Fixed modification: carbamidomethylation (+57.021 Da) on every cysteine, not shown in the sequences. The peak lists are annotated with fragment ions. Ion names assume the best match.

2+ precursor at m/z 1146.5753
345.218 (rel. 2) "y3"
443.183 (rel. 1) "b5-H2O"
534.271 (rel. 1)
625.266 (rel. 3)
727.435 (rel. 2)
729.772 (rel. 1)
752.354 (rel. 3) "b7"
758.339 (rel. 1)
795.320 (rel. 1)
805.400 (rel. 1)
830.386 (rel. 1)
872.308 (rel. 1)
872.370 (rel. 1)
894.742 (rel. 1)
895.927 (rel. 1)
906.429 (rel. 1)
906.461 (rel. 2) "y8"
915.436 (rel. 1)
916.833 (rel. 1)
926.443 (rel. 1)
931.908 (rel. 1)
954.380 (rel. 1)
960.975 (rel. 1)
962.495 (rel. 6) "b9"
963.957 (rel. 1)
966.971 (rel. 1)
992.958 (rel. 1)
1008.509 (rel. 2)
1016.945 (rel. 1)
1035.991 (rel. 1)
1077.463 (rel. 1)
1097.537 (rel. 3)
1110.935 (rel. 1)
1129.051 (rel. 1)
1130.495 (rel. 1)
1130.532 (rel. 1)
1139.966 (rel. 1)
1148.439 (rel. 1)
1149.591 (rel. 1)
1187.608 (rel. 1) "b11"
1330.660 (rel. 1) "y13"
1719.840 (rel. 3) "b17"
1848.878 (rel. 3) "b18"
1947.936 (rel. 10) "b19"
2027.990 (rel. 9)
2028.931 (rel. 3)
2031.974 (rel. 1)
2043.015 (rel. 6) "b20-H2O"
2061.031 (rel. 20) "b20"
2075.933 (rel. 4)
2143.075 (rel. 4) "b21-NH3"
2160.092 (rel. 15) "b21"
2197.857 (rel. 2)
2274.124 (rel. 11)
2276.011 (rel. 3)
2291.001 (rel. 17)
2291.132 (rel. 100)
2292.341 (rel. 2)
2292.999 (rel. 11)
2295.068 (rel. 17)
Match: ASNSTYKPLPQAGAFGEEVIVN (very likely)
Precursor error: -3.2 ppm
Matched intensity: 26%
Bond coverage: 9 of 21
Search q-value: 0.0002
Protein match: Class B acid phosphatase (aphA, P0AE22)
Location: 213-234

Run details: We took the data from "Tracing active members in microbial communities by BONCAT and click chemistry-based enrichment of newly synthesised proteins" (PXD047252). Species in the dataset: Saccharomyces cerevisiae and Escherichia coli str. K-12 substr. W3110. Sample conditions: extract: newly synthesised protein eluate (amino acid-blocked streptavidin beads). The proteins underwent trypsin digestion. Spectra from Bruker Daltonics timsTOF series.